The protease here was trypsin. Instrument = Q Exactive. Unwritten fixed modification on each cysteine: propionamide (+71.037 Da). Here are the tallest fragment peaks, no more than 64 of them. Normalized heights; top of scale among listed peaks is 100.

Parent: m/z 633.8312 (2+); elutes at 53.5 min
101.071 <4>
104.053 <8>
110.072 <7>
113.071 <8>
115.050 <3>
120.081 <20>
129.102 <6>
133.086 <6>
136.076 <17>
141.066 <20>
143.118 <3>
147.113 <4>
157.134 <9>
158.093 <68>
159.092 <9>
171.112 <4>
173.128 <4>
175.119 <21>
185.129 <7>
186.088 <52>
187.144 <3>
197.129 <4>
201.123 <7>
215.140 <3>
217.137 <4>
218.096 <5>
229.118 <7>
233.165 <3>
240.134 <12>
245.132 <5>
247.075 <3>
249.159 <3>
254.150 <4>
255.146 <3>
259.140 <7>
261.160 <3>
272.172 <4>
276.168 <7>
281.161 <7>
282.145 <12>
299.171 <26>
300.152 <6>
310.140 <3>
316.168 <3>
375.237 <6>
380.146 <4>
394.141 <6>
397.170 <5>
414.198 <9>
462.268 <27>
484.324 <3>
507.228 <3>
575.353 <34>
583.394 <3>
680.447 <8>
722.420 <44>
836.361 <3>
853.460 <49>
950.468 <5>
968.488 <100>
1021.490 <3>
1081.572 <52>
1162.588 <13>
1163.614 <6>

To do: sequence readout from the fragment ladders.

Precursor neutral mass is 1265.648 Da (m/z 633.8312, charge state 2+).

Start at 19.018 (water plus a proton) and follow the y series from the C-terminus:
y1 175.119: +156.101 = R
y2 276.168: +101.049 = T
y3 375.237: +99.069 = V
y4 462.268: +87.031 = S
y5 575.353: +113.085 = L/I
y6 722.420: +147.067 = F
y7 853.460: +131.040 = M
y8 968.488: +115.028 = D
y9 1081.572: +113.084 = L/I
Difference between MH+ and the last y ion: 185.08 = a gap that may be A + N, or G + Q (this step gives no order)

With a proton (1.007) as the starting point, the b ladder from the N-terminus reads:
b2 186.088: +185.081 = a gap that may be A + N, or G + Q (this step gives no order)
b3 299.171: +113.083 = L/I
b4 414.198: +115.027 = D

So far the sequence reads [gap 185.081]LDMFLSVTR, with masses in place of the unread parts. Leu and Ile weigh the same, so both are written L.

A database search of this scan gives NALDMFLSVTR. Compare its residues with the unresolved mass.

Gap 185.081 -> NA (185.080)
Calculated mass 1265.644 Da; observed 1265.648 Da.

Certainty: 0.99
Assigned peaks: 104.053 M immonium | 120.081 F immonium | 157.134 internal AL-CO | 158.093 a2+ | 173.128 internal LS-CO | 175.119 y1+ | 185.129 internal AL | 186.088 b2+ | 201.123 internal LS | 229.118 internal LD | 233.165 internal FL-CO | 247.075 internal DM | 259.140 y2-NH3+ | 261.160 internal FL | 276.168 y2+ | 281.161 b3-H2O+ | 282.145 b3-NH3+ | 299.171 b3+ | 375.237 y3+ | 394.141 internal DMF | 397.170 b4-NH3+ | 414.198 b4+ | 462.268 y4+ | 507.228 internal LDMF | 575.353 y5+ | 722.420 y6+ | 853.460 y7+ | 968.488 y8+ | 1081.572 y9+